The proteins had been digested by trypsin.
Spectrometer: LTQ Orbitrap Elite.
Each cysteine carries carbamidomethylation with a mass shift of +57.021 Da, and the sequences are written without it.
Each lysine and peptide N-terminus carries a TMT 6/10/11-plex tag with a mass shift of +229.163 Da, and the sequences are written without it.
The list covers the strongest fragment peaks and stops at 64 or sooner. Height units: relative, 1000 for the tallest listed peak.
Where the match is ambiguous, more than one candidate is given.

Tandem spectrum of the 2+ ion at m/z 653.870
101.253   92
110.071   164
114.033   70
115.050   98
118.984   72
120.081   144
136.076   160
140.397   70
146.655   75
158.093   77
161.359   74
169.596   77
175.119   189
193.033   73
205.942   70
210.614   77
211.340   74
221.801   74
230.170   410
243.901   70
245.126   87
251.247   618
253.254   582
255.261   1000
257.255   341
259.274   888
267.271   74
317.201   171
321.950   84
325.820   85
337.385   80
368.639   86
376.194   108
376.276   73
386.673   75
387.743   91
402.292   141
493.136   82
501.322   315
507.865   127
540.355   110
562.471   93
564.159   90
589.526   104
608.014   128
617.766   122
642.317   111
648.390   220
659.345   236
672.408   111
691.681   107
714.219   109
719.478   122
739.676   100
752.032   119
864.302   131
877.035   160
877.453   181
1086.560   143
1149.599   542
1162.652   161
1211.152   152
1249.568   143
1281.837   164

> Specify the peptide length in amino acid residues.
11 residues long.

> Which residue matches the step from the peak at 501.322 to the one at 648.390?
Difference 147.068, in line with phenylalanine (F) (residue mass 147.068).

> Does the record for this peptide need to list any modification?
No, none to report.

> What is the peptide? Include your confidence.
{"SIAFPSVGSGR": 0.99}

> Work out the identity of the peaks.
230.170 (intact tag) | 501.322 (b3) | 659.345 (y7) | 648.390 (b4) | 175.119 (y1) | 877.453 (y9) | 317.201 (b1) | 120.081 (imm F) | 402.292 (a2) | 642.317 (y7-NH3) | 376.194 (y4) | 158.093 (y1-NH3)

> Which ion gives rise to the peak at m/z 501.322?
m/z 501.322 is assigned as b3, that is, the first 3 residues (SIA), charge 1+.